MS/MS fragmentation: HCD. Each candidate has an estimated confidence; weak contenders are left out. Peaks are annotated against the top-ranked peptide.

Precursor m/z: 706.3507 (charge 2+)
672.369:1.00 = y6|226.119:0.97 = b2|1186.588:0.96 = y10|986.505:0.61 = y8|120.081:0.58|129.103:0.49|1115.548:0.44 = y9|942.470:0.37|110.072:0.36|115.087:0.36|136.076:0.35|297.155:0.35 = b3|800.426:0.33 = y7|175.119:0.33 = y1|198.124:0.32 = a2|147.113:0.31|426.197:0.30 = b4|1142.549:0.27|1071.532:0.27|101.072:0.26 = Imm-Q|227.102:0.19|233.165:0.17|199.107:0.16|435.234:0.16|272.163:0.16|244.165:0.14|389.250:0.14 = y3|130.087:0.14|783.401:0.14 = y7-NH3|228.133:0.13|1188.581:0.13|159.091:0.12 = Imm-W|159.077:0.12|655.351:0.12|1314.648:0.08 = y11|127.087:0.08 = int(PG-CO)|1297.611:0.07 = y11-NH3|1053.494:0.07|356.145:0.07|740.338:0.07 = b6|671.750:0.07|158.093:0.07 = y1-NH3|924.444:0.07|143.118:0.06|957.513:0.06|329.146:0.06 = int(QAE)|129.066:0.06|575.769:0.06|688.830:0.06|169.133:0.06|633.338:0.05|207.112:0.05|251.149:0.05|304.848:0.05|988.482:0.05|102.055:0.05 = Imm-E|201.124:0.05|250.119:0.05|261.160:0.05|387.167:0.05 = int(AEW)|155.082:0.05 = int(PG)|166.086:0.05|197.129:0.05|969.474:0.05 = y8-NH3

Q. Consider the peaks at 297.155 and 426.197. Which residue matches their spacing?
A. Subtraction gives 129.042, which matches the residue mass of glutamate (E) (129.043).

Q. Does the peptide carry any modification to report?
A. None to report.

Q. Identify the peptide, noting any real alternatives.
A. PQAEWQPGETLR
ID confidence: confident